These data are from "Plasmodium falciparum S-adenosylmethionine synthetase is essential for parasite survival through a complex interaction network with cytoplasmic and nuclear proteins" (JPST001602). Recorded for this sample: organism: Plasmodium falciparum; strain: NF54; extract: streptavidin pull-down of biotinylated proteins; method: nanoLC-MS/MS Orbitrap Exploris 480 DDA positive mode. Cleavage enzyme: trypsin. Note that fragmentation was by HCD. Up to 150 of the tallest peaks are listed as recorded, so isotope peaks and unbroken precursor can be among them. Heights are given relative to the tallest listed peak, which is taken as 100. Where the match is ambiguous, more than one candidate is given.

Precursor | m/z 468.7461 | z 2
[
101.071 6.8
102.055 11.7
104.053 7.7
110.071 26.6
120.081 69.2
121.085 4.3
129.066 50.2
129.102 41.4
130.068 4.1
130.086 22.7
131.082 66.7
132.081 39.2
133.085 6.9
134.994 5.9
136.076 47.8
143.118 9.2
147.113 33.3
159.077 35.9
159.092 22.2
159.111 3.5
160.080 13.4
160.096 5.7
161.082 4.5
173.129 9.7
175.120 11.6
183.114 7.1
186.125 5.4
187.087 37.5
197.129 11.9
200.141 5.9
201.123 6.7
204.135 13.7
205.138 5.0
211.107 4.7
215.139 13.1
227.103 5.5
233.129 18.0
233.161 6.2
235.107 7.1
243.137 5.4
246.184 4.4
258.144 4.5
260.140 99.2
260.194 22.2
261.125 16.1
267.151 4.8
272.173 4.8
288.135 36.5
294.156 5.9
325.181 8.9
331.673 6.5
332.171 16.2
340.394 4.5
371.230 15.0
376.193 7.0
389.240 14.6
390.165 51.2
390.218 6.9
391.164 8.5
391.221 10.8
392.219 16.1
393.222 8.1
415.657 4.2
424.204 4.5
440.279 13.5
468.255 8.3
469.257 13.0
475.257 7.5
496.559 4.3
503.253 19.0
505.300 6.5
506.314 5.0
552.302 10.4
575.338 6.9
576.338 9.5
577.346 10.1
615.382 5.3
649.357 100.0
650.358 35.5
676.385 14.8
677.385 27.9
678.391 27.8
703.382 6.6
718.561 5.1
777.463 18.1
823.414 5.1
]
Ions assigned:
y1 147.113
y2 260.194
y3 389.240
y4 552.302
y5 649.357
y5²⁺ 325.181
b2 288.135
y1-H2O 129.102
y1-NH3 130.086
y3-H2O 371.230
a2 260.140
internal-PYE 390.165
internal-PYEL 503.253
imm. E 102.055
imm. Y 136.076
imm. W 159.092
imm. W 13C 160.096
y5 13C 650.358
Top candidate: TWPYELK
Est. probability: 0.98
Modified residues: none
Mass error: +2.5 ppm
Explained intensity: 41%
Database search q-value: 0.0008
Observed mass: 935.478 Da